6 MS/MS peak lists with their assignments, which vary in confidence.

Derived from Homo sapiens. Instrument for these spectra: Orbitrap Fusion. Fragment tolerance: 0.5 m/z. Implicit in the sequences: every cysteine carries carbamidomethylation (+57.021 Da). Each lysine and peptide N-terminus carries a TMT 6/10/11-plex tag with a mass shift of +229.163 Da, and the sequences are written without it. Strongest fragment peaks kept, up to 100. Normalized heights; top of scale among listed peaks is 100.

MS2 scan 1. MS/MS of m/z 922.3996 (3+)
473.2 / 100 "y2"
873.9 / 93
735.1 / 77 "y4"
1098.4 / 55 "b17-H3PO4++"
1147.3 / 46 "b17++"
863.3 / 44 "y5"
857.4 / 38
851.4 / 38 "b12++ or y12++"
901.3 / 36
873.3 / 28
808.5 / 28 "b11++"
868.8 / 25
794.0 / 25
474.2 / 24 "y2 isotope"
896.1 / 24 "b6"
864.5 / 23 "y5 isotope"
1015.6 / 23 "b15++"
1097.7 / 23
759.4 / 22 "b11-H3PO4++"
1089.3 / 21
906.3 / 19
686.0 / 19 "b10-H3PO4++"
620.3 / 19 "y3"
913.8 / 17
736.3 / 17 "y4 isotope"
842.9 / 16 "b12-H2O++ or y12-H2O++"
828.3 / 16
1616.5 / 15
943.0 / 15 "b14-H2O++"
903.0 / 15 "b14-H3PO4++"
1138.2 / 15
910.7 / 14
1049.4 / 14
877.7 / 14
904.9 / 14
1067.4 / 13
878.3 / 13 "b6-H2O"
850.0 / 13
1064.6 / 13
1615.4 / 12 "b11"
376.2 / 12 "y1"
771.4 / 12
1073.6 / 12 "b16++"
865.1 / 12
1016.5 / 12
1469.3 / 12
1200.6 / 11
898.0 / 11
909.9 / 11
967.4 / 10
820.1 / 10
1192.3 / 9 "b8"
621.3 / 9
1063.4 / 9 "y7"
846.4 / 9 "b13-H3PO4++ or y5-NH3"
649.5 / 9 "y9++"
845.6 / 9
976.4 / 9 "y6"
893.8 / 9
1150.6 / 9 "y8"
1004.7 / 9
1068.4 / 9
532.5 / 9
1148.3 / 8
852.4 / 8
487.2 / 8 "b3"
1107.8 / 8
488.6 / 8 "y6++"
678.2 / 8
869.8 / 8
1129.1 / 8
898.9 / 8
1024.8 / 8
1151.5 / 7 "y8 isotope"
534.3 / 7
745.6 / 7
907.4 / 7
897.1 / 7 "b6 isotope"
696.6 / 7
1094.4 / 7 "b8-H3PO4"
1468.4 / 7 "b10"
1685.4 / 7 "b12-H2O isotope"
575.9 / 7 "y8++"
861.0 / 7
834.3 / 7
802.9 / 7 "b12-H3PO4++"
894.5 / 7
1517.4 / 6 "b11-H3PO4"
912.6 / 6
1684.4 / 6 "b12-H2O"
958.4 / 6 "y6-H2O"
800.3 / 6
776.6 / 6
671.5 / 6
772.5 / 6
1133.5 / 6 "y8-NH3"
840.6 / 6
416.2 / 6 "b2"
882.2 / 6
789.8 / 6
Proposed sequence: SVAS[Phospho]NQS[Phospho]EM[Oxidation]EFSSLQDM[Oxidation]PK, good, 85% or S[Phospho]VAS[Phospho]NQSEM[Oxidation]EFSSLQDM[Oxidation]PK, speculative, 10%
Protein's organism: Homo sapiens

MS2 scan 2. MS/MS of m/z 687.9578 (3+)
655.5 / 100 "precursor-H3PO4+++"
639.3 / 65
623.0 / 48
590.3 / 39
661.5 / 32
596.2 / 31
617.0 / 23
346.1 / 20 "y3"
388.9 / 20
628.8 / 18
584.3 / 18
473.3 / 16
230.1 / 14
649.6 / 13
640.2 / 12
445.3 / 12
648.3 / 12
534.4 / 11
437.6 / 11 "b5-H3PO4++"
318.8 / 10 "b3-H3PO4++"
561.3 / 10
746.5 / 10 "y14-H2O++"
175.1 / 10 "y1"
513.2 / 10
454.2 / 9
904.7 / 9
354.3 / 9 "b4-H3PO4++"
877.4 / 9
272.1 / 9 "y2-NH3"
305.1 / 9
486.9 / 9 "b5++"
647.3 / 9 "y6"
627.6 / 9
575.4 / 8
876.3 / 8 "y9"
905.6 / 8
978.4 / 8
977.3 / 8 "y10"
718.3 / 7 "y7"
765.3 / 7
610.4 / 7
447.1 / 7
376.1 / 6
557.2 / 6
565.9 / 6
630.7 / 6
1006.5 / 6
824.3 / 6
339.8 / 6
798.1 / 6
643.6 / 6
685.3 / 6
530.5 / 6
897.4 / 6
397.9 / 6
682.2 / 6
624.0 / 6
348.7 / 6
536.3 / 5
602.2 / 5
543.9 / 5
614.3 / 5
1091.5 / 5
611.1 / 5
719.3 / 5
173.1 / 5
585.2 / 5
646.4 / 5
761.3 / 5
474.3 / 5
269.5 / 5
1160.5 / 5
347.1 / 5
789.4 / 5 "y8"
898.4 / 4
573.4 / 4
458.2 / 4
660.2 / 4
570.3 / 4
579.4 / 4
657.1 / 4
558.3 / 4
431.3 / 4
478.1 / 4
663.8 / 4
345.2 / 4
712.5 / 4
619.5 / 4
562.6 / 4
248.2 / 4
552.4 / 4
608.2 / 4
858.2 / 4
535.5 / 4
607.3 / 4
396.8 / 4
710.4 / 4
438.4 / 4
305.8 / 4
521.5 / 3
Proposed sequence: S[Phospho]RT[Phospho]AS[Phospho]LTSAASVDGNR, fair, 65% or SRT[Phospho]AS[Phospho]LT[Phospho]SAASVDGNR, speculative, 10% or S[Phospho]RT[Phospho]ASLT[Phospho]SAASVDGNR, speculative, 10% or SRT[Phospho]AS[Phospho]LTS[Phospho]AASVDGNR, speculative, 5% or something else, speculative, 10%
Protein's organism: Homo sapiens

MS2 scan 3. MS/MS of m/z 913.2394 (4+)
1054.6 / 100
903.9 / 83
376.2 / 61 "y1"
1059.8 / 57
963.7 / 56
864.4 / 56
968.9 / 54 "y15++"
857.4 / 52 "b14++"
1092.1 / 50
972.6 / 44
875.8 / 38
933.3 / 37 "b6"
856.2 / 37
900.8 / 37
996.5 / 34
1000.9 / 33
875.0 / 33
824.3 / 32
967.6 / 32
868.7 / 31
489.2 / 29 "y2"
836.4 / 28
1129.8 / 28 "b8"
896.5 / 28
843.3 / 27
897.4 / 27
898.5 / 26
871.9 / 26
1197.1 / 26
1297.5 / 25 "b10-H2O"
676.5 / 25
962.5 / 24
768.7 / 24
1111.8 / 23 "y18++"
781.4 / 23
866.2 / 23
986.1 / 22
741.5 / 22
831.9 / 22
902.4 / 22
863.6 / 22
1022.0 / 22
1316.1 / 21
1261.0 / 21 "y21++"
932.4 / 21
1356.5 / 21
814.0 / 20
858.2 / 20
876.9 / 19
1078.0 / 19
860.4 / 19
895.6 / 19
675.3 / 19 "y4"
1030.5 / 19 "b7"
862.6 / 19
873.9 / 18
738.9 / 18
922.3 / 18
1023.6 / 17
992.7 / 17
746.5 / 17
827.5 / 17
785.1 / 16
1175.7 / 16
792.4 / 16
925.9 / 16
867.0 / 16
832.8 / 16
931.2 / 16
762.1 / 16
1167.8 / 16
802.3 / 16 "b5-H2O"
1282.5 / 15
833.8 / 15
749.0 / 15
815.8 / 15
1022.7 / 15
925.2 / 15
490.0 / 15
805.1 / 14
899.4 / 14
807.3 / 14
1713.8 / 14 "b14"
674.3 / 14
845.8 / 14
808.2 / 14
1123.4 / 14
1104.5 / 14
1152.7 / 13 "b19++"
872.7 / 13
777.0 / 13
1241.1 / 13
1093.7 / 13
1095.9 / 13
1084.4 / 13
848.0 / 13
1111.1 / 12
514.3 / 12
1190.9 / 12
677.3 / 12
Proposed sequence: YTPQTLPVGELDAVS[Phospho]PIVNETLQLSDALK, tentative, 45% or YTPQTLPVGELDAVSPIVNET[Phospho]LQLSDALK, speculative, 35% or YTPQTLPVGELDAVSPIVNETLQLS[Phospho]DALK, speculative, 5% or something else, speculative, 15%
Protein's organism: Homo sapiens

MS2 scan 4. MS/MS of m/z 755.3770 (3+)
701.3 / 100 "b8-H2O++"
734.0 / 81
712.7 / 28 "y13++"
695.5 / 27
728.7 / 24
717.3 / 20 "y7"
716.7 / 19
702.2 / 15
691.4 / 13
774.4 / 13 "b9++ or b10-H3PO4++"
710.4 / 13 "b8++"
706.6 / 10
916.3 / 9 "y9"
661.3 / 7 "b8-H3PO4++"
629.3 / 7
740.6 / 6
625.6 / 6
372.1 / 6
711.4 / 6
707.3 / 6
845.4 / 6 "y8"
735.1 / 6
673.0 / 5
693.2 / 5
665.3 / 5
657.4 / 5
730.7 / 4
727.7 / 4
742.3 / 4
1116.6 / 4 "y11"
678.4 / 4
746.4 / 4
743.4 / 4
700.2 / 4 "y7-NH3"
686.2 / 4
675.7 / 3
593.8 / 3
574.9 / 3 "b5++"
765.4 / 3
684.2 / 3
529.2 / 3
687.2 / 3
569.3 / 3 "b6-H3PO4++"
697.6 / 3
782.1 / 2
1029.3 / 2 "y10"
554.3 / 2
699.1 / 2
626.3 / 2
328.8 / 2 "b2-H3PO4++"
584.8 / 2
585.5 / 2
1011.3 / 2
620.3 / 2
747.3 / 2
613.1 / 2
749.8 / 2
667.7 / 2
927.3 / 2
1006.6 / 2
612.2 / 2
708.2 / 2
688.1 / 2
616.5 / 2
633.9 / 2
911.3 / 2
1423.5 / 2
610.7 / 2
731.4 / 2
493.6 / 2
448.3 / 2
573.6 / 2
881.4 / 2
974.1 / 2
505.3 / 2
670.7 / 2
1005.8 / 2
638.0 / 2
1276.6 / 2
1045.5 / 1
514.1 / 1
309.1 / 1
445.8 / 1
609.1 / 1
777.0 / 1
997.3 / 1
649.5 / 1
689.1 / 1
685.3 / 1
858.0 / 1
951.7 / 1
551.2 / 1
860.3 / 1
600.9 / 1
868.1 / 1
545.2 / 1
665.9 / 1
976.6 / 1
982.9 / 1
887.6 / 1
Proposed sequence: KS[Phospho]SM[Oxidation]CSLAQPATTTAR, fair, 65% or KSS[Phospho]M[Oxidation]CSLAQPATTTAR, speculative, 30%

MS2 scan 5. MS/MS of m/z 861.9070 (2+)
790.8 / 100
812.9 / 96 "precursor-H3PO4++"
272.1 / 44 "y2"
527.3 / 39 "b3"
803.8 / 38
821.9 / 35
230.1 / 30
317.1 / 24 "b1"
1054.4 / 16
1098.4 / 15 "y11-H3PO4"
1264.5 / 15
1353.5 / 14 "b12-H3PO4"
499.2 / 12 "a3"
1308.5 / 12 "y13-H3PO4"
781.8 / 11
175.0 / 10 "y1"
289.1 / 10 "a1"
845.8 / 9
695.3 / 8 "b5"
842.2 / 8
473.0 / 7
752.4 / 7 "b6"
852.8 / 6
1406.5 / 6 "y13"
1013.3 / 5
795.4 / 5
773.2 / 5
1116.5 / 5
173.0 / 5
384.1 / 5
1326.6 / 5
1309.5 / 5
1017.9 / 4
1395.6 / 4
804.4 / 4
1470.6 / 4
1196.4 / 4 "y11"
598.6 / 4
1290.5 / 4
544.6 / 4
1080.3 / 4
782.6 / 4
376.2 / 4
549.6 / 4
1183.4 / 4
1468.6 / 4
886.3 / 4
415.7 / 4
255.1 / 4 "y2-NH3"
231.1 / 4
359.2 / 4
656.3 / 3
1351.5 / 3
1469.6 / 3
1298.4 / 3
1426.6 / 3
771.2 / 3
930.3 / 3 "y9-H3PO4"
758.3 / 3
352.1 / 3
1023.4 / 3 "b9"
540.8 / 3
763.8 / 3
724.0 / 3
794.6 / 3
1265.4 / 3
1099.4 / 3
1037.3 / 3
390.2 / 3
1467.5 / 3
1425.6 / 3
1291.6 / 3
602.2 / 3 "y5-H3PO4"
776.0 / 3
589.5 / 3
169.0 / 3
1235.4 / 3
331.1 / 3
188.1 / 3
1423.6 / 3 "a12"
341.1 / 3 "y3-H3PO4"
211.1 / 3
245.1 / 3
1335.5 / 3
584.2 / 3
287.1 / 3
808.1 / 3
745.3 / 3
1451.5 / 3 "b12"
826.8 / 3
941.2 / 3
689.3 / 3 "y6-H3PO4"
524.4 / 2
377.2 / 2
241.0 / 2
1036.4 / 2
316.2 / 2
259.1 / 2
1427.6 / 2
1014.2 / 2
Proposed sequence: SPLPAGPSSCTS[Phospho]PR, good, 85% or SPLPAGPSSCT[Phospho]SPR, speculative, 10%

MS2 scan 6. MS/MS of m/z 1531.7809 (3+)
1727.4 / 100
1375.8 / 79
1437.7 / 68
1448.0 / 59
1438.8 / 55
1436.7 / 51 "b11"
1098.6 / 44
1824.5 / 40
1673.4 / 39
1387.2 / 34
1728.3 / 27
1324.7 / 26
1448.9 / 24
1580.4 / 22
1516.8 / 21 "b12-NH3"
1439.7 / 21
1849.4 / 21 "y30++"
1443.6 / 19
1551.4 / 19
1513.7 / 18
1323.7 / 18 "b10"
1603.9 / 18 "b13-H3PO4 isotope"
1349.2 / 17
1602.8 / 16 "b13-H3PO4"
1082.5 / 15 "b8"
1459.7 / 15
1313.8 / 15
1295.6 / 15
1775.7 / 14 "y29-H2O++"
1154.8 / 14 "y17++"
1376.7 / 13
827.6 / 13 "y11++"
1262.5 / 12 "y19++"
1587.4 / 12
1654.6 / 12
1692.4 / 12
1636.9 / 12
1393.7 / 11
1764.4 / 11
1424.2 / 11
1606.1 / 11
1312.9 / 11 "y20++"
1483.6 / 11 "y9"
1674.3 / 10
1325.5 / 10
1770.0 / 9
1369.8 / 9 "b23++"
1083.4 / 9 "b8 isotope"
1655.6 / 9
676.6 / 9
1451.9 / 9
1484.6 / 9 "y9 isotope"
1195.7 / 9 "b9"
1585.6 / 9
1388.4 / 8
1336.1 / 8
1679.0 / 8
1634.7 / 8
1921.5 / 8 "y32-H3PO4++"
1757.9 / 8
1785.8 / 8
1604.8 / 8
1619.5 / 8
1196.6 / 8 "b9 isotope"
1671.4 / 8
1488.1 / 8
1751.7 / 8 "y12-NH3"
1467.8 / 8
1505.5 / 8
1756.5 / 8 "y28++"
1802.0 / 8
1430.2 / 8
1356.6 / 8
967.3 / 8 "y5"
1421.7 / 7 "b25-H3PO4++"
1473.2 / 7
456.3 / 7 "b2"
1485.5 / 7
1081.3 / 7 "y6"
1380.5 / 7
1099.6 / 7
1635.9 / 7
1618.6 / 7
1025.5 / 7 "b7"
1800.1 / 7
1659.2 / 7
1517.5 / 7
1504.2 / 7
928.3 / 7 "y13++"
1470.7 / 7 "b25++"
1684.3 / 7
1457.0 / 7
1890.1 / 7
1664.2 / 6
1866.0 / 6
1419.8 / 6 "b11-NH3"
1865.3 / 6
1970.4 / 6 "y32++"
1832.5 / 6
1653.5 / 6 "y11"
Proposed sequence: IIPTLEEGLQLPS[Phospho]PTATSQLPLESDAVECLNYQHYK, tentative, 50% or IIPTLEEGLQLPSPTATS[Phospho]QLPLESDAVECLNYQHYK, speculative, 20% or IIPTLEEGLQLPSPTAT[Phospho]SQLPLESDAVECLNYQHYK, speculative, 15% or IIPTLEEGLQLPSPT[Phospho]ATSQLPLESDAVECLNYQHYK, speculative, 10%
Protein's organism: Homo sapiens